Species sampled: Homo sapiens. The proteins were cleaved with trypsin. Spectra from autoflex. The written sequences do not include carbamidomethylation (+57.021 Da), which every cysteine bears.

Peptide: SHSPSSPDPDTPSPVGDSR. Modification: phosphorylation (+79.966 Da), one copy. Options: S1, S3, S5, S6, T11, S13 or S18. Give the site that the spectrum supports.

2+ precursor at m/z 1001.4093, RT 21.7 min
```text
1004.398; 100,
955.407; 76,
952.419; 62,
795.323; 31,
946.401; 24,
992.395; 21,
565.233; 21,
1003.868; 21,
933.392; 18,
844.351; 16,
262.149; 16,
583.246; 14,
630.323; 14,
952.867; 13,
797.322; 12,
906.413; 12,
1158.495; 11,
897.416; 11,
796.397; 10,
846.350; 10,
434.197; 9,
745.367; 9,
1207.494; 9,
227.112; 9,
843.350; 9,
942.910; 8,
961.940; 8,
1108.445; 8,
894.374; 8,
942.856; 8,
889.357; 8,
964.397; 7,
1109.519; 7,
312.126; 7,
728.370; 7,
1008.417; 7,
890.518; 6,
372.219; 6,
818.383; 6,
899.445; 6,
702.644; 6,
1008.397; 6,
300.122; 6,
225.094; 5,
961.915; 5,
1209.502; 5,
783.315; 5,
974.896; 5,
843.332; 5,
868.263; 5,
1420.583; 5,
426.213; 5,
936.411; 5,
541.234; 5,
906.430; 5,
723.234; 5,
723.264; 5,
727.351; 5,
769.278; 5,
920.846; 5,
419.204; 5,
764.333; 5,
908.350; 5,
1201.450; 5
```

It is on S13, making the peptide SHSPSSPDPDTPS(ph)PVGDSR. Supporting ion data: y8 at 894.374 and b11 at 1108.445. Fit: S13, not T11. The assignment to S13 agrees with y2 at 262.149, y4 at 434.197 and y6 at 630.323, while the assignment to S18 does not. Judged by b6 at 583.246, b8 at 795.323 and y11 at 1207.494, the fit is to S13 and not to S6.

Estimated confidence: 0.99
Marked peaks: 225.094 [b2], 262.149 [y2], 312.126 [b3], 434.197 [y4], 565.233 [b6-H2O], 583.246 [b6], 630.323 [y6], 764.333 [b16-H3PO4++], 795.323 [b8], 796.397 [y8-H3PO4], 797.322 [y7], 889.357 [y17++], 894.374 [y8], 952.419 [parent-H3PO4++], 992.395 [parent-H2O++], 1108.445 [b11], 1109.519 [y11-H3PO4], 1207.494 [y11]